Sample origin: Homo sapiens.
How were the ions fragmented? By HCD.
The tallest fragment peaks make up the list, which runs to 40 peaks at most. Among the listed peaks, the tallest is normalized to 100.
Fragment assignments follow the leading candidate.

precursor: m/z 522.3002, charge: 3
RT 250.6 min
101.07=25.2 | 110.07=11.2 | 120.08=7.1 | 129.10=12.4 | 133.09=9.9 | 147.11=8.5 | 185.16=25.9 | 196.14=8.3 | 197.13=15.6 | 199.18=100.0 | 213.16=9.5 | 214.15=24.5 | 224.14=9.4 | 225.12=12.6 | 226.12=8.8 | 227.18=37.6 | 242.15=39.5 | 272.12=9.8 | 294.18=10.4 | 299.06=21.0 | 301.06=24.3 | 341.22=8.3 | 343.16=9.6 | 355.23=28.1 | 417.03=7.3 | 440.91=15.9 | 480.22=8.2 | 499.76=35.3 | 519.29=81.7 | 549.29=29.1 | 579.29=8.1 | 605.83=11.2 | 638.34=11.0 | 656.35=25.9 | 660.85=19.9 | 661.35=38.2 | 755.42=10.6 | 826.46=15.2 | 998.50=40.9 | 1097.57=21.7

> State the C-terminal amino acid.
It is lysine (K).

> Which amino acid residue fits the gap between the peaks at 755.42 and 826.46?
gap=71.04; residue=alanine (A); residue mass=71.04

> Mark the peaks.
| m/z | ion |
|---|---|
| 147.11 | y1 |
| 294.18 | y2 |
| 519.29 | y4 |
| 656.35 | y5 |
| 755.42 | y6 |
| 826.46 | y7 |
| 998.50 | y9 |
| 499.76 | y9++ |
| 1097.57 | y10 |
| 549.29 | y10++ |
| 605.83 | y11++ |
| 227.18 | b2 |
| 355.23 | b3 |
| 129.10 | y1-H2O |
| 660.85 | y12-H2O++ |
| 661.35 | y12-NH3++ |
| 199.18 | a2 |
| 185.16 | internal LV-CO |
| 213.16 | internal LV |
| 214.15 | internal LQ-CO |
| 226.12 | internal PQ |
| 242.15 | internal LQ |
| 272.12 | internal VGD |
| 341.22 | internal QLV |
| 343.16 | internal VGDA |
| 101.07 | imm(Q) |
| 110.07 | imm(H) |
| 120.08 | imm(F) |

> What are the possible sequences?
1. ILQLVGDAVHPQFK: 99%

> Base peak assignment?
m/z 199.18 is a2: the first 2 residues (IL), charge 1+, minus CO.

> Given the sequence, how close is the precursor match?
The error is +0.9 ppm, given a calculated m/z of 522.2997.

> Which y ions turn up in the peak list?
y1, y2, y4, y5, y6, y7, y9, y10 and y11.